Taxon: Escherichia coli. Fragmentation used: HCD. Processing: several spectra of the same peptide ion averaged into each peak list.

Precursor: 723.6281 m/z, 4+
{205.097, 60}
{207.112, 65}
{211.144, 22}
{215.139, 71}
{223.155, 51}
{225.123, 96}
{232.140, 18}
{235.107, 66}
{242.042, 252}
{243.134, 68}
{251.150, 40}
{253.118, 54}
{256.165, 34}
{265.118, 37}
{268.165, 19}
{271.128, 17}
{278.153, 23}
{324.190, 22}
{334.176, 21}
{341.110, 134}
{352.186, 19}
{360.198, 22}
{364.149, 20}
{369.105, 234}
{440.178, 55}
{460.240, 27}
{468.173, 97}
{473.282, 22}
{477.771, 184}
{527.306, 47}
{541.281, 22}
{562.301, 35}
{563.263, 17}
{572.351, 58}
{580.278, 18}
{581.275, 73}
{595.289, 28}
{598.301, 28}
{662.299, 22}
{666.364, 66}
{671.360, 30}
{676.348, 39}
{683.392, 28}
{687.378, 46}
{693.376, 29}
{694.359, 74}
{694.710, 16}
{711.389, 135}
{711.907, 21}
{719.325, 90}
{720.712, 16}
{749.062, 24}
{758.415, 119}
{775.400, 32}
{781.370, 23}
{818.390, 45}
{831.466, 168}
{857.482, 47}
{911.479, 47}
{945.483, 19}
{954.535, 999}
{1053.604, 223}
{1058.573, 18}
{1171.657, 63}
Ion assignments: 232.140 y2, 360.198 y3, 473.282 y4, 572.351 y5, 687.378 y6, 758.415 y7, 857.482 y8, 954.535 y9, 477.771 y9²⁺, 1053.604 y10, 527.306 y10²⁺, 818.390 b13-NH3²⁺, 215.139 int TI, 268.165 int PVA
Sequence: C(cam)LFFPTINRENIM(ox)SVVPVADVLQGR, 0.90
Formula: C128H207N35O37S2
Monoisotopic mass: 2890.4834 Da
Bond coverage: 9 of 24
Order taken from the database: C1-V15, G24-R25